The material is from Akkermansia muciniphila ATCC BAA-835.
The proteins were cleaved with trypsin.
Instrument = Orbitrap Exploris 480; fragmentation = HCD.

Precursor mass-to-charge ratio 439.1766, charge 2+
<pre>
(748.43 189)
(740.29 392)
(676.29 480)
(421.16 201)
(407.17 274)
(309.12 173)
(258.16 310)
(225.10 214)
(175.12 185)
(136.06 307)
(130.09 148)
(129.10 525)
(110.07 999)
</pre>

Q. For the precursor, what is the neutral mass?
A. 876.339 Da = 2 × (m/z − 1.00728).

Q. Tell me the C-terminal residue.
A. That is arginine (R).

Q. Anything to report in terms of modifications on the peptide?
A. Yes. Mods: oxidation on M6.

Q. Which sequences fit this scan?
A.
#1 HSSEDM[+15.9949]R - probable

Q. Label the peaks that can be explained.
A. 110.07 imm. H | 175.12 y1 | 225.10 b2 | 258.16 y2-CH4SO | 407.17 precursor-CH4SO++ | 676.29 y6-CH4SO | 740.29 y6

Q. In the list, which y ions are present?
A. y1 and y6.

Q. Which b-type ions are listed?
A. b2.